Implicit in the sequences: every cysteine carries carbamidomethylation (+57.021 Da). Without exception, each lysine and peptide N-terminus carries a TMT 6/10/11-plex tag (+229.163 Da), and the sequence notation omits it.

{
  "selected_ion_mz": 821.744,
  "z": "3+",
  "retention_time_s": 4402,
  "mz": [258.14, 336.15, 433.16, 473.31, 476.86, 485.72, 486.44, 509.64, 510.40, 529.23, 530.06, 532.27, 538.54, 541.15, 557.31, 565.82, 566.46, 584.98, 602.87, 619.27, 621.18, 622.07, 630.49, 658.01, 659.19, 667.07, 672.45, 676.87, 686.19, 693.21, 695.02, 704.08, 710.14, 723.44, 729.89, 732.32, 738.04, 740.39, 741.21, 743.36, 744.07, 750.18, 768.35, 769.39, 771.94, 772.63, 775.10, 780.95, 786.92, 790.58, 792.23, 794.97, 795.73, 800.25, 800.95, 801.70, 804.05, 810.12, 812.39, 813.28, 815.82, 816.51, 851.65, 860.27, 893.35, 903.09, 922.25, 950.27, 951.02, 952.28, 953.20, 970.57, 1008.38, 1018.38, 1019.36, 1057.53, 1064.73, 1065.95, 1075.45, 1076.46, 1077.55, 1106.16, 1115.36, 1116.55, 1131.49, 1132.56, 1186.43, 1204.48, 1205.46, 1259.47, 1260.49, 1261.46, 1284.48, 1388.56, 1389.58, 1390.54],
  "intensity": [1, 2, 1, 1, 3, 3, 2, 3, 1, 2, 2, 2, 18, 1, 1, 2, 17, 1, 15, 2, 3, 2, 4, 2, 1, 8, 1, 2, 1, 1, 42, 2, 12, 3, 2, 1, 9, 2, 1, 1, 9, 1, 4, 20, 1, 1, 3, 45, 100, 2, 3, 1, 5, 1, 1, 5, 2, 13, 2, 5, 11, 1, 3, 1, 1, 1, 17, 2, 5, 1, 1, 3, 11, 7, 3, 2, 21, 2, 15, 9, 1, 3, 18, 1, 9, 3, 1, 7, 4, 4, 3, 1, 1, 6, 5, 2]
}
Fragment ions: 621.18 = y6, 1075.45 = y8, 538.54 = y8²⁺, 1204.48 = y9, 602.87 = y9²⁺, 667.07 = y10²⁺, 723.44 = y11²⁺, 780.95 = y12²⁺, 1018.38 = b7, 1131.49 = b8, 566.46 = b8²⁺, 1259.47 = b9, 1388.56 = b10, 695.02 = b10²⁺, 922.25 = b12²⁺, 1008.38 = b14²⁺, 1064.73 = b15²⁺, 1115.36 = b16²⁺, 1057.53 = y8-H2O, 1106.16 = b16-H2O²⁺, 815.82 = precursor-H2O³⁺, 622.07 = y6 M+1, 1019.36 = b7 M+1, 1076.46 = y8 M+1, 1132.56 = b8 M+1, 1205.46 = y9 M+1, 1260.49 = b9 M+1, 1389.58 = b10 M+1
Rank 1: AQTEEDDLQEPKGDLTES
Match probability: 99%
Cleavages seen: 9 of 17
Taxon: Mus musculus
Precursor neutral mass: 2462.210 Da
Order not shown by the fragments: A1-D6, P11-K12, G13-D14, E17-S18

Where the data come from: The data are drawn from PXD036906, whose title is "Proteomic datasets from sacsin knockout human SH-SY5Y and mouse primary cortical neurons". The sample comes from Mus musculus. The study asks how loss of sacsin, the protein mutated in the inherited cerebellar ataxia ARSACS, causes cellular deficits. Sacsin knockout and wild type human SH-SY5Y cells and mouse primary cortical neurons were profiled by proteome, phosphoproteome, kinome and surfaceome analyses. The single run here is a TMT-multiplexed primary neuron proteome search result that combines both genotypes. Protease for the digest: trypsin. The peptide ions were fragmented by CID. Low-resolution MS/MS; allow 0.5 m/z on fragment masses.